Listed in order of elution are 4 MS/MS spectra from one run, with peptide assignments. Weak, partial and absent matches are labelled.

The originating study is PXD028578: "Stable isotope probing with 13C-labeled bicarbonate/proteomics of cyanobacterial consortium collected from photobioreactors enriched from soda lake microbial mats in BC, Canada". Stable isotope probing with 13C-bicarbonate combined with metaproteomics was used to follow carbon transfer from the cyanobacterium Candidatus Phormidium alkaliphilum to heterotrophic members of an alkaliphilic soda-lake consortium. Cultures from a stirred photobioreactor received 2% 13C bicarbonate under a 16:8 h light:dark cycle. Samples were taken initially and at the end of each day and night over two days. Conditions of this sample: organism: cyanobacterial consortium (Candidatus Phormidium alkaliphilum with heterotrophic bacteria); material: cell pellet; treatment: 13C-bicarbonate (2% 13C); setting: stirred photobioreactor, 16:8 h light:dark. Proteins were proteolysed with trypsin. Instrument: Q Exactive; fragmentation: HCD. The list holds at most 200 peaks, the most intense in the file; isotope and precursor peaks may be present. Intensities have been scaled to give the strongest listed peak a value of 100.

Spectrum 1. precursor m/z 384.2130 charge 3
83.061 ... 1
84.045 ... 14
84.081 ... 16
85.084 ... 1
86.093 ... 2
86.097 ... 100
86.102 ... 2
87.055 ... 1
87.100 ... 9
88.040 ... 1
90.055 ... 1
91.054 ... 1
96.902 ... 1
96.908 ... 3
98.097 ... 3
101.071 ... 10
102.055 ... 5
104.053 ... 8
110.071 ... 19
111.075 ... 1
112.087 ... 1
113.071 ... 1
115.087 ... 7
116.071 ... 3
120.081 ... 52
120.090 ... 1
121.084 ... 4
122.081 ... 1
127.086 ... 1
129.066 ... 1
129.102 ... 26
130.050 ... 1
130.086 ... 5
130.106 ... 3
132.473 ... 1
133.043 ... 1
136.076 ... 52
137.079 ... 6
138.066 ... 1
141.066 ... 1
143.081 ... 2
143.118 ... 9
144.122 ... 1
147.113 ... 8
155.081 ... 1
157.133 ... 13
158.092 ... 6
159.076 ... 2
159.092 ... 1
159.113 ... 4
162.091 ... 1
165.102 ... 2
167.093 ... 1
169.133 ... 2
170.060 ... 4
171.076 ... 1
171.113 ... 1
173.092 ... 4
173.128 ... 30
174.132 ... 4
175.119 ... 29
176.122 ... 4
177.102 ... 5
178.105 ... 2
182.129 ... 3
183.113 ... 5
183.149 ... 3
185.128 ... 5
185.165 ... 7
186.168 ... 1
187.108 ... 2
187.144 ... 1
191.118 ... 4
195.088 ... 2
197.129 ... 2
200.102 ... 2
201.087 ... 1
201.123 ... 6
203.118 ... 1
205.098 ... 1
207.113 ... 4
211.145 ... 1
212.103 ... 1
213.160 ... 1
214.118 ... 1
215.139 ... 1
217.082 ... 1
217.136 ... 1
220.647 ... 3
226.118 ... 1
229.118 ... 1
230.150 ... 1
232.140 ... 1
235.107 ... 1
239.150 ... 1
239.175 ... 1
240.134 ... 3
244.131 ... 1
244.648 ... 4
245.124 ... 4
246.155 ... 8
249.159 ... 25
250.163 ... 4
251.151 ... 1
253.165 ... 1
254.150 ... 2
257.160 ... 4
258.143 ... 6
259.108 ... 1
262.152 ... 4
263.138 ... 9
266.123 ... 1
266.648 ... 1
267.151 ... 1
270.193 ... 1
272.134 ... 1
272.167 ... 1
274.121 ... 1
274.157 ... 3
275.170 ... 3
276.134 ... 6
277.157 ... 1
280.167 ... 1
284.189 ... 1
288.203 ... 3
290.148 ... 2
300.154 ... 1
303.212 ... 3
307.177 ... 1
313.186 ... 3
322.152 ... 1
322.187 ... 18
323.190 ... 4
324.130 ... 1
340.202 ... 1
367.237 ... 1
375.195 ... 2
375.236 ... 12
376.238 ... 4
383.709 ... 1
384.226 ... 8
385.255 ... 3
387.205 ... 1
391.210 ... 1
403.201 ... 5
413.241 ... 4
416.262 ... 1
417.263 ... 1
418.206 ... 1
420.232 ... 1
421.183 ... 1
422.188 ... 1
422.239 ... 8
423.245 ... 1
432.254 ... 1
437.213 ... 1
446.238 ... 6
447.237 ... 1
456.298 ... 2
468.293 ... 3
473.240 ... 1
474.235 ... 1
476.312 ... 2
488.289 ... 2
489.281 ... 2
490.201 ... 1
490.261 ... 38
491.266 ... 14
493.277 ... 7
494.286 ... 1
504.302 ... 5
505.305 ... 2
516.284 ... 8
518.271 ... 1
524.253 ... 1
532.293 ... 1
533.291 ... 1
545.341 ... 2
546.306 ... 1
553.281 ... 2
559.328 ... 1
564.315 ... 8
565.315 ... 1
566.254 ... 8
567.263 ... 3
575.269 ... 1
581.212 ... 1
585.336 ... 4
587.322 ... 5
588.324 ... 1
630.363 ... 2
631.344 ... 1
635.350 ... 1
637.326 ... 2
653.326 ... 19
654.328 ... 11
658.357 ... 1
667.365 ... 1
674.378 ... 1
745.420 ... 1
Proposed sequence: MK[Methyl]ELAAAFQK (55%); MKE[Methyl]LAAAFQK (20%)
Neutral mass: 1149.617 Da
Peak annotations under the best match: 86.097 (Imm-L/I), 120.081 (Imm-F), 129.102 (y1-H2O), 84.081 (Imm-K-NH3), 84.045 (Imm-E-H2O), 101.071 (Imm-Q), 87.100 (Imm-L/I isotope), 422.239 (y3), 564.315 (y5), 104.053 (Imm-M), 516.284 (b4), 147.113 (y1), 493.277 (y4), 258.143 (y2-NH3), 403.201 (b3), 130.086 (y1-NH3), 102.055 (Imm-E), 587.322 (b5), 121.084 (Imm-F isotope), 257.160 (y2-H2O), 275.170 (y2), 274.157 (b2), 130.106 (y1-H2O isotope), 630.363 (a6), 488.289 (a4), 290.148 (internal AAF), 559.328 (a5), 658.357 (b6), 214.118 (internal AAA), 635.350 (y6), 423.245 (y3 isotope), 418.206 (internal AAFQ), 85.084 (Imm-K-NH3 isotope), 565.315 (y5 isotope), 588.324 (b5 isotope)

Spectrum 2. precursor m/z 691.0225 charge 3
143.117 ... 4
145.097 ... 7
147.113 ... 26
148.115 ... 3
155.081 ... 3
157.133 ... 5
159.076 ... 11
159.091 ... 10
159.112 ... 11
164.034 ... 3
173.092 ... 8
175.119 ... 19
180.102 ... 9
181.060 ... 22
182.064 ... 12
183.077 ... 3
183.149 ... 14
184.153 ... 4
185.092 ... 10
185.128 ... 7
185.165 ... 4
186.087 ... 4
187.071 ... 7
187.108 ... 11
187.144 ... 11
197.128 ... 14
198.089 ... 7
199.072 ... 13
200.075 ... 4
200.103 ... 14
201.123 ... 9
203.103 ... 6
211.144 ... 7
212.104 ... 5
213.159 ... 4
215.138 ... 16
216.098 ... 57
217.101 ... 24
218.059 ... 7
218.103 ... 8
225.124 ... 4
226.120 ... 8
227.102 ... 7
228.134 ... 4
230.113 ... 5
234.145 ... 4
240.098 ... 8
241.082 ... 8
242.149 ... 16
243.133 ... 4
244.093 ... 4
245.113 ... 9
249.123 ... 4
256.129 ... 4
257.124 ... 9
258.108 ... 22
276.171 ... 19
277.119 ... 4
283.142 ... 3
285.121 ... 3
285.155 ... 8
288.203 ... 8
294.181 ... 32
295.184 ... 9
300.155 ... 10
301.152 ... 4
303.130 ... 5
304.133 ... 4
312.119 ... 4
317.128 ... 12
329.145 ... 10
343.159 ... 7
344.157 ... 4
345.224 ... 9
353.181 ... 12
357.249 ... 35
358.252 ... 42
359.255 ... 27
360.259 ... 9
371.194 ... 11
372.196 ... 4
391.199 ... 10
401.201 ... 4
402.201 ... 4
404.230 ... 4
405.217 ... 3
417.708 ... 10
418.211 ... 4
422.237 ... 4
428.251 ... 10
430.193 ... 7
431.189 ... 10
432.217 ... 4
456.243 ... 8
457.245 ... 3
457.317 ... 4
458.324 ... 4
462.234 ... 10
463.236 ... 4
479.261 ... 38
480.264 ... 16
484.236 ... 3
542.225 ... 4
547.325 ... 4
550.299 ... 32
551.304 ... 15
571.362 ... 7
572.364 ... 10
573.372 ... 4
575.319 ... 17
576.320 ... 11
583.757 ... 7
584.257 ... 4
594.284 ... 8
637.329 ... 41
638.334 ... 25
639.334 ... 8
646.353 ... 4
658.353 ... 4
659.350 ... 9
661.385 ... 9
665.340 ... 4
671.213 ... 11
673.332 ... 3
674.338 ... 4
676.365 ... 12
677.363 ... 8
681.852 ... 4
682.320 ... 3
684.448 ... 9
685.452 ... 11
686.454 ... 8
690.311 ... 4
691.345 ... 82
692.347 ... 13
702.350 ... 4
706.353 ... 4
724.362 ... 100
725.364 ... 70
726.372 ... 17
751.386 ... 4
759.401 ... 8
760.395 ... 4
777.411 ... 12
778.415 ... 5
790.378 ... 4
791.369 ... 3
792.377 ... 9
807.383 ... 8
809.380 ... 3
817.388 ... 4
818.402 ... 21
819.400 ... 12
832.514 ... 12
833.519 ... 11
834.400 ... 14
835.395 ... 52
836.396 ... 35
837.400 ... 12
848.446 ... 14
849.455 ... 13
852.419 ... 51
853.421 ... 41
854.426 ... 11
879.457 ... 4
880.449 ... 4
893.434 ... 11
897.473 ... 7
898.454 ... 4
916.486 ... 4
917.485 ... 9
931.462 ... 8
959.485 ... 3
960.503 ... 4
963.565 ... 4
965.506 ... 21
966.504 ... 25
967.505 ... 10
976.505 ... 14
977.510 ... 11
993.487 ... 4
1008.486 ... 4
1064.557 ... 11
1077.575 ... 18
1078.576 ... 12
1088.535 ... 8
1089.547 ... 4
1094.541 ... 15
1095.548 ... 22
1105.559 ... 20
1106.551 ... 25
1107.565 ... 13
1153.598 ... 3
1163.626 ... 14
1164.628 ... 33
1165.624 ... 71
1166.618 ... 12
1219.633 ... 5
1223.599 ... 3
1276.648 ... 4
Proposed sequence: FKDALTTAQELQSSAGQFK selected as M+1 (99%)
Neutral mass: 2070.046 Da (M+1 peak)
Peak annotations: 724.362 (y7), 725.364 (y7 isotope), 216.098 (internal SAG), 835.395 (y8-NH3), 852.419 (y8), 637.329 (y6), 853.421 (y8 isotope), 479.261 (y4), 836.396 (y8-NH3 isotope), 294.181 (y2), 550.299 (y5), 147.113 (y1), 638.334 (y6 isotope), 966.504 (y9 isotope), 1095.548 (y10 isotope), 965.506 (y9), 1105.559 (b10), 276.171 (b2), 726.372 (y7 2nd isotope), 575.319 (b5), 480.264 (y4 isotope), 1094.541 (y10), 551.304 (y5 isotope), 848.446 (b8), 976.505 (b9), 849.455 (b8 isotope), 353.181 (internal QEL-H2O), 676.365 (b6), 777.411 (b7), 837.400 (y8-NH3 2nd isotope), 854.426 (y8 2nd isotope), 576.320 (b5 isotope), 371.194 (internal QEL), 977.510 (b9 isotope), 300.155 (internal DAL), 391.199 (b3), 428.251 (internal KDAL), 462.234 (b4), 967.505 (y9 2nd isotope), 329.145 (internal AQE), 417.708 (y8-H2O²⁺), 295.184 (y2 isotope), 659.350 (b6-H2O isotope), 257.124 (internal AGQ), 759.401 (b7-H2O), 639.334 (y6 2nd isotope), 677.363 (b6 isotope), 430.193 (internal TAQE), 198.089 (internal SAG-H2O), 303.130 (internal QSS), 778.415 (b7 isotope), 372.196 (internal QEL isotope), 301.152 (internal TAQ), 706.353 (y7-H2O), 401.201 (internal DALT), 402.201 (internal TTAQ), 658.353 (b6-H2O), 418.211 (y8-H2O²⁺ isotope), 665.340 (b12-NH3²⁺), 404.230 (y3-H2O), 547.325 (a5), 344.157 (internal SAGQ), 422.237 (y3), 463.236 (b4 isotope), 283.142 (internal TAQ-H2O), 148.115 (y1 isotope), 959.485 (b9-NH3), 285.121 (internal QSS-H2O), 405.217 (y3-NH3)

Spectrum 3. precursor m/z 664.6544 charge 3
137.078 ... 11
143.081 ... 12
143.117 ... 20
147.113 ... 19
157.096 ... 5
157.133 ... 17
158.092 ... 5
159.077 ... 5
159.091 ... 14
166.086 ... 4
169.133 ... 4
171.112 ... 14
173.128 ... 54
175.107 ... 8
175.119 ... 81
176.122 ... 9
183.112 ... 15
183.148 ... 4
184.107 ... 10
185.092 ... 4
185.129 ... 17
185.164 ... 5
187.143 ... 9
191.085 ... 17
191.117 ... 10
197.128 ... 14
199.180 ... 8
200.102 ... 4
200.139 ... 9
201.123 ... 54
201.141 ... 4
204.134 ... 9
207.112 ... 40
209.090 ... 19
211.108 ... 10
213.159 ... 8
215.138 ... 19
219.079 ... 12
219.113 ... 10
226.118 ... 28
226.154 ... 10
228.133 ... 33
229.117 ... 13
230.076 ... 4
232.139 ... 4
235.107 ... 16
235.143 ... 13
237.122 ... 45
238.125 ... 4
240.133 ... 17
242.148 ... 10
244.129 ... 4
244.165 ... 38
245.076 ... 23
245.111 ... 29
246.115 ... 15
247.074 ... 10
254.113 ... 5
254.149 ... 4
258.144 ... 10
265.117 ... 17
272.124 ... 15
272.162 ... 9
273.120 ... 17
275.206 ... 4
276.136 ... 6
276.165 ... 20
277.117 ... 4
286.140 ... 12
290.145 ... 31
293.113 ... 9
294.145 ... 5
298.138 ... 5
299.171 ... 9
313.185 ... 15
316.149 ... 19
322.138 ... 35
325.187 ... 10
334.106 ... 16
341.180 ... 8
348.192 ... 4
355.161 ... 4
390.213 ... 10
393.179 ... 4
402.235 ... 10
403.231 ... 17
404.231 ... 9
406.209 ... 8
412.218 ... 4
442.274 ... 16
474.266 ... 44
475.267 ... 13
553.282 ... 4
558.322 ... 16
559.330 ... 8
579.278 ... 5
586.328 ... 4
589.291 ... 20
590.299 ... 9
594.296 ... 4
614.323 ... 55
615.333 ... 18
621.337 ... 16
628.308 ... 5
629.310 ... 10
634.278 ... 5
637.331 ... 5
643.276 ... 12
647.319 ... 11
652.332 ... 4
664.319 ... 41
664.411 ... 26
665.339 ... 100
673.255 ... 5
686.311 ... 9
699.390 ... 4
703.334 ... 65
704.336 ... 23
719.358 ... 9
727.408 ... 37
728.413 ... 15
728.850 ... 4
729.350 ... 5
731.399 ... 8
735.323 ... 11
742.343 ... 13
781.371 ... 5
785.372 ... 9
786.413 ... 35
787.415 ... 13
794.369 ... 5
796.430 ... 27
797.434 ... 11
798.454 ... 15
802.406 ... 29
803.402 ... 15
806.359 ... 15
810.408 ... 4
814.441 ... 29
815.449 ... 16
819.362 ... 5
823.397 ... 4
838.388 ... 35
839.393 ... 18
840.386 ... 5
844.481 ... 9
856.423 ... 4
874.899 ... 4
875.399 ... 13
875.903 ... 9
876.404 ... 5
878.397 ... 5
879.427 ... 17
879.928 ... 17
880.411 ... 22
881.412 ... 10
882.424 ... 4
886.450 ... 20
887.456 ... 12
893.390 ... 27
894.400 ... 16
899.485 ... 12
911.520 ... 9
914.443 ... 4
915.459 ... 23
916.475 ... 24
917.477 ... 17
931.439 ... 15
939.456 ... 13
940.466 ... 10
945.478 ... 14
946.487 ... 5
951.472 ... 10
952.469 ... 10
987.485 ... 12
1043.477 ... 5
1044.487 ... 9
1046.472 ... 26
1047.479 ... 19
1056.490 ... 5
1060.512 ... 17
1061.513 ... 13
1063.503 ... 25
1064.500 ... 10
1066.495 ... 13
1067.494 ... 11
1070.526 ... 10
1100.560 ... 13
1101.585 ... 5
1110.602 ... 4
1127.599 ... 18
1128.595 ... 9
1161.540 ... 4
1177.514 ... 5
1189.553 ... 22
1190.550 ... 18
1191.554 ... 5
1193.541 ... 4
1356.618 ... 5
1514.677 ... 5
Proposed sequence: RNLTEISMDEVNDAIDR selected as M+1 (99%)
Neutral mass: 1990.941 Da (M+1 peak)
Peak annotations: 175.119 (y1), 703.334 (y6), 614.323 (b5), 474.266 (y4), 664.319 (p³⁺), 727.408 (b6), 290.145 (y2), 802.406 (y7), 814.441 (b7), 796.430 (b7-H2O), 1046.472 (y9), 704.336 (y6 isotope), 1189.553 (b10), 589.291 (y5), 1047.479 (y9 isotope), 1190.550 (b10 isotope), 403.231 (y3), 1060.512 (b9), 273.120 (y2-NH3), 815.449 (b7 isotope), 334.106 (internal SMD), 803.402 (y7 isotope), 931.439 (y8), 728.413 (b6 isotope), 945.478 (b8), 1061.513 (b9 isotope), 475.267 (y4 isotope), 286.140 (y5-H2O²⁺), 797.434 (b7-H2O isotope), 184.107 (b3-NH3²⁺), 686.311 (y6-NH3), 590.299 (y5 isotope), 176.122 (y1 isotope), 404.231 (y3 isotope), 1044.487 (b9-NH3 isotope), 785.372 (y7-NH3), 1043.477 (b9-NH3), 1191.554 (b10 2nd isotope), 1177.514 (y10), 158.092 (y1-NH3), 946.487 (b8 isotope), 586.328 (a5)

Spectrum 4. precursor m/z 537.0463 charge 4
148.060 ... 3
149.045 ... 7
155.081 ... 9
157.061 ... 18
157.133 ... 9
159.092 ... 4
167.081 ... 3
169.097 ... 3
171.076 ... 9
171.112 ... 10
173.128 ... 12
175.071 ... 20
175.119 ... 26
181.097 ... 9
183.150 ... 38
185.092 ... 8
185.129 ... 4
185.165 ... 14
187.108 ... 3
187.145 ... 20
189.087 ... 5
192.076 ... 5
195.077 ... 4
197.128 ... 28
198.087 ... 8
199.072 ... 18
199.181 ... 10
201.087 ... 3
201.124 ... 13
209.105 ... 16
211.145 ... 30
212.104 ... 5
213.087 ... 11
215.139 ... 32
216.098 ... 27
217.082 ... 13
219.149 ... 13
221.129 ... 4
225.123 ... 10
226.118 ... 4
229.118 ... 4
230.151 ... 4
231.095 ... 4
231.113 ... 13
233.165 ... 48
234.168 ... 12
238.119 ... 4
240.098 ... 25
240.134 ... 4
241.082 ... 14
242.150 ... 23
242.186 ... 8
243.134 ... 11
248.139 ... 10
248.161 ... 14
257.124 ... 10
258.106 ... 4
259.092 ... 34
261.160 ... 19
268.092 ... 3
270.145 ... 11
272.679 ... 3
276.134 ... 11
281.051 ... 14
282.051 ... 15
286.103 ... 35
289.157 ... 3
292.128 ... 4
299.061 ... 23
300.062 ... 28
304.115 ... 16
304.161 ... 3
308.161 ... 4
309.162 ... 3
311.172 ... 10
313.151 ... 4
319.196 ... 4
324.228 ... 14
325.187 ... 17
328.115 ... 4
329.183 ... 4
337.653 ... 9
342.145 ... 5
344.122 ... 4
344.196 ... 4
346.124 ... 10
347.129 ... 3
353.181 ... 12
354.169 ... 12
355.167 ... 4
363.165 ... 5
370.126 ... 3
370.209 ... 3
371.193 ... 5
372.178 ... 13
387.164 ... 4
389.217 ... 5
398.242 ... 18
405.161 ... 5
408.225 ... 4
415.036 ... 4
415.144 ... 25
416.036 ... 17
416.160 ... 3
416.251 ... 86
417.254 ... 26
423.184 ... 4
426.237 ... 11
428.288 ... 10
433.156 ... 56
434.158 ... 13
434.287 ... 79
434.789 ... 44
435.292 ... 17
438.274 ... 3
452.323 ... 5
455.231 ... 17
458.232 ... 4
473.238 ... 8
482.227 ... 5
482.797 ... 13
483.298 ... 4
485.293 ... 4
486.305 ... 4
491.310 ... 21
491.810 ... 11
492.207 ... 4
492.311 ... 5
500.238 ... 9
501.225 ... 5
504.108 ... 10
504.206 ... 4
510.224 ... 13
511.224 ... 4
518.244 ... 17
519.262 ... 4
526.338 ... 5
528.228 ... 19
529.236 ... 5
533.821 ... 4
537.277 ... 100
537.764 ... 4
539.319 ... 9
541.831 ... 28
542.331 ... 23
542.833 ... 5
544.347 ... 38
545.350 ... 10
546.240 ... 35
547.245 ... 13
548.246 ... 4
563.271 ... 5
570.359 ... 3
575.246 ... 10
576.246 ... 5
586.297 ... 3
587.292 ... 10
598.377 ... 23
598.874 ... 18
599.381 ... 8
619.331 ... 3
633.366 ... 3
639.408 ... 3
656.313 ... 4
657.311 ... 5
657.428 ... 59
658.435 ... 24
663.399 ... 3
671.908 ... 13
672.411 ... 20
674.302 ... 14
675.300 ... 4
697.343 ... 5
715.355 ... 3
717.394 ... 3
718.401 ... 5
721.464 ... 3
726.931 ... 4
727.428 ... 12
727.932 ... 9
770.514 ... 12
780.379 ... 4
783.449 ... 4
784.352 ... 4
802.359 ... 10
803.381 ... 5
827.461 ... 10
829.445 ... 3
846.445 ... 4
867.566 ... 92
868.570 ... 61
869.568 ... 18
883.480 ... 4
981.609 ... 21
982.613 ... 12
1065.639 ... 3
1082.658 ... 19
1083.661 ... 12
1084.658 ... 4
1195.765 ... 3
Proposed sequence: SSEELQQFITNPIIKPATK selected as M+1 (99%)
Neutral mass: 2144.156 Da (M+1 peak)
Peak annotations: 867.566 (y8), 416.251 (y4), 434.287 (y8²⁺), 868.570 (y8 isotope), 657.428 (y6), 433.156 (b4), 233.165 (internal FI-CO), 434.789 (y8²⁺ isotope), 183.150 (internal PI-CO), 544.347 (y5), 546.240 (b5), 286.103 (b3-H2O), 259.092 (internal EE), 215.139 (internal IT), 211.145 (internal PI), 541.831 (y10²⁺), 197.128 (internal IT-H2O), 216.098 (internal TN), 417.254 (y4 isotope), 415.144 (b4-H2O), 658.435 (y6 isotope), 542.331 (y10²⁺ isotope), 598.377 (y11²⁺), 242.150 (internal LQ), 491.310 (y9²⁺), 981.609 (y9), 175.071 (b2), 672.411 (y12²⁺ isotope), 187.145 (internal IT-CO), 1082.658 (y10), 528.228 (b5-H2O), 261.160 (internal FI), 199.072 (internal SE-H2O), 157.061 (b2-H2O), 398.242 (y4-H2O), 869.568 (y8 2nd isotope), 598.874 (y11²⁺ isotope), 325.187 (internal NPI), 518.244 (a5), 435.292 (y8²⁺ 2nd isotope), 304.115 (b3), 241.082 (internal EE-H2O), 324.228 (internal PII), 248.161 (y2), 674.302 (b6), 217.082 (internal SE), 372.178 (internal EEL), 671.908 (y12²⁺), 547.245 (b5 isotope), 434.158 (b4 isotope), 482.797 (y9-NH3²⁺), 1083.661 (y10 isotope), 982.613 (y9 isotope), 353.181 (internal ELQ-H2O), 770.514 (y7), 354.169 (internal EEL-H2O), 234.168 (internal FI-CO isotope), 727.428 (y13-NH3²⁺), 243.134 (internal EL), 426.237 (internal ITNP), 270.145 (internal PAT), 491.810 (y9²⁺ isotope), 276.134 (internal QF), 248.139 (internal QF-CO), 225.123 (internal EL-H2O), 346.124 (internal SEE), 802.359 (b7), 257.124 (internal QQ), 545.350 (y5 isotope), 311.172 (internal ITN-H2O), 500.238 (internal EELQ), 727.932 (y13-NH3²⁺ isotope), 198.087 (internal TN-H2O), 242.186 (internal IK), 599.381 (y11²⁺ 2nd isotope), 189.087 (internal SE-CO), 526.338 (y5-H2O), 542.833 (y10²⁺ 2nd isotope), 212.104 (internal NP), 389.217 (internal QFI), 529.236 (b5-H2O isotope), 492.311 (y9²⁺ 2nd isotope), 452.323 (internal PIIK), 405.161 (a4), 371.193 (internal ELQ), 483.298 (y9-NH3²⁺ isotope), 675.300 (b6 isotope), 230.151 (y2-H2O), 319.196 (y3), 313.151 (internal TNP), 548.246 (b5 2nd isotope), 784.352 (b7-H2O), 329.183 (internal ITN), 726.931 (y13-H2O²⁺), 328.115 (internal SEE-H2O), 1084.658 (y10 2nd isotope), 663.399 (y12-NH3²⁺), 347.129 (internal SEE isotope), 438.274 (internal NPII), 370.209 (internal LQQ), 1065.639 (y10-NH3), 272.679 (y5²⁺), 169.097 (internal PA)